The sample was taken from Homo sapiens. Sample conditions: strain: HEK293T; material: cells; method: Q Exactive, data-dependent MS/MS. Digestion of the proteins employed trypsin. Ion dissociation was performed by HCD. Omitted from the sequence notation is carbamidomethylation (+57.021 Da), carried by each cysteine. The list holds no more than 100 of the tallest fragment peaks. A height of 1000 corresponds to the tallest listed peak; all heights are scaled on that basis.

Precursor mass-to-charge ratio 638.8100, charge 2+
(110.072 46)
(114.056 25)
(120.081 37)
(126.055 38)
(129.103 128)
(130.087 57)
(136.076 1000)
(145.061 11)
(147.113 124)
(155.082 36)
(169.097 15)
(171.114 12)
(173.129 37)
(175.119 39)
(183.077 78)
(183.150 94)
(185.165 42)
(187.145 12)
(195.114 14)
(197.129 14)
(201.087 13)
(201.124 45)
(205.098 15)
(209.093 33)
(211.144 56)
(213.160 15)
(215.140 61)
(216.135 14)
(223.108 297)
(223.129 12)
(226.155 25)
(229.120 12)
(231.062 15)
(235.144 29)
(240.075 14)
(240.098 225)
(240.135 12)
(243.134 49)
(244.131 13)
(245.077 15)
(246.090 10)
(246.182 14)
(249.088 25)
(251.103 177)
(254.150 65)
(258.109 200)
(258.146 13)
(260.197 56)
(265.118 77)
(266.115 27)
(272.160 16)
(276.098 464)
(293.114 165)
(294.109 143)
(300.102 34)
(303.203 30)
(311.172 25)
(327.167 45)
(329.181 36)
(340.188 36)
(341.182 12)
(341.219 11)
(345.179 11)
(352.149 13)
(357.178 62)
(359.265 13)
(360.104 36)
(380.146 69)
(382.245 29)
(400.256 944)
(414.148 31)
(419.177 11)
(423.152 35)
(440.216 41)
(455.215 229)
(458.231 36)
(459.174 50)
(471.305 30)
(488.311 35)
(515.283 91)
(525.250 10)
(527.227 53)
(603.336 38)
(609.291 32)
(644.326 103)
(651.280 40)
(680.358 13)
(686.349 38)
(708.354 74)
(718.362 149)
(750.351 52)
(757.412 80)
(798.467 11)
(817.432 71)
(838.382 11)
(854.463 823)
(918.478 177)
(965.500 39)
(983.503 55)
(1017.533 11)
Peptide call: (carb)-SYEPLEDPGVK
Certainty: 99%
Molecular formula: C56H85N13O21
Theoretical neutral mass: 1275.5983 Da
Precursor error: +5.6 ppm
Bond coverage: 9 of 10
From protein: Transaldolase (TALDO1, P37837)
Residues: 205-215
Taxon: Homo sapiens
Residues the ladder does not order: S1-Y2
Peak identities: y1 +K 147.113 | y2 +V 246.182 | y3 +G 303.203 | y4 +P 400.256 | y5 +D 515.283 | y5^2 258.146 | y6 +E 644.326 | y7 +L 757.412 | y8 +P 854.463 | y9 +E 983.503 | b2 +(carb)-SY 294.109 | b3 +E 423.152 | y1-H2O 129.103 | y1-NH3 130.087 | y4-H2O 382.245 | y9-H2O 965.500 | b2-H2O 276.098 | a2 266.115 | internal PG 155.082 | internal PL-CO 183.150 | internal PL 211.144 | internal LE-CO 215.140 | internal LE 243.134 | internal ED 245.077 | internal PGV 254.150 | internal YE-CO 265.118 | internal YE 293.114 | internal EPL 340.188 | internal PLED 455.215 | internal PLEDPG 609.291 | imm Y 136.076